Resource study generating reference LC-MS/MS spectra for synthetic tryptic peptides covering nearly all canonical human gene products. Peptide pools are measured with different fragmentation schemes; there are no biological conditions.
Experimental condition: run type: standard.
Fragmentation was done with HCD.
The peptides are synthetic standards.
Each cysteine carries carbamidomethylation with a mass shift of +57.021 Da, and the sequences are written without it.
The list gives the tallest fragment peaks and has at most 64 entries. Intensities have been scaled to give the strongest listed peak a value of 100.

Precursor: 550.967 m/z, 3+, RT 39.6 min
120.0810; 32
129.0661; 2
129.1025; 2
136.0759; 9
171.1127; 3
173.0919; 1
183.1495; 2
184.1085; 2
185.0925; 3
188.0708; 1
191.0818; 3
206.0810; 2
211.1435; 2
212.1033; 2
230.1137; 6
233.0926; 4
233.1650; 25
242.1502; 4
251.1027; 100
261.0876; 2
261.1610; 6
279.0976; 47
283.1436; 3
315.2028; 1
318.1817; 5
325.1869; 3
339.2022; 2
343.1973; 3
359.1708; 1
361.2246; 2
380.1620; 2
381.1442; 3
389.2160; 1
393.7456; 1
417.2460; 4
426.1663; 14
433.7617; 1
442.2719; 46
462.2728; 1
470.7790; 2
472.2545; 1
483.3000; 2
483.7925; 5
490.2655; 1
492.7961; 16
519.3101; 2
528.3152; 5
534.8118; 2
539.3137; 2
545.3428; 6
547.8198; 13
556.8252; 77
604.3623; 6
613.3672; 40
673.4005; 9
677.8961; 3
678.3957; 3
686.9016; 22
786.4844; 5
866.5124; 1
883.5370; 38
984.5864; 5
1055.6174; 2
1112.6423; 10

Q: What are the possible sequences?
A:
1. DYFIGATPLQKRLE 99%

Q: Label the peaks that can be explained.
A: 120.0810 = immonium F | 129.0661 = int GA | 136.0759 = immonium Y | 171.1127 = int IG | 173.0919 = int AT | 183.1495 = int PL-CO | 211.1435 = int PL | 212.1033 = int GAT-H2O | 230.1137 = int GAT | 233.1650 = int FI-CO | 242.1502 = int LQ | 251.1027 = a2 | 261.0876 = b2-H2O | 261.1610 = int FI | 279.0976 = b2 | 318.1817 = int FIG | 339.2022 = int PLQ | 343.1973 = int IGAT | 389.2160 = int FIGA | 393.7456 = y6^2 | 417.2460 = y3 | 426.1663 = b3 | 433.7617 = y7-NH3^2 | 442.2719 = y7^2 | 483.7925 = y8-H2O^2 | 492.7961 = y8^2 | 519.3101 = y9-H2O^2 | 528.3152 = y9^2 | 545.3428 = y4 | 547.8198 = y10-H2O^2 | 556.8252 = y10^2 | 604.3623 = y11-H2O^2 | 613.3672 = y11^2 | 673.4005 = y5 | 677.8961 = y12-H2O^2 | 678.3957 = y12-H2O^2 M+1 | 686.9016 = y12^2 | 786.4844 = y6 | 866.5124 = y7-NH3 | 883.5370 = y7 | 984.5864 = y8 | 1055.6174 = y9 | 1112.6423 = y10

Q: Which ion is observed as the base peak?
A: The ion a2 accounts for m/z 251.1027: the first 2 residues (DY), charge 1+, minus CO.

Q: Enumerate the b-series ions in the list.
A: b2 and b3.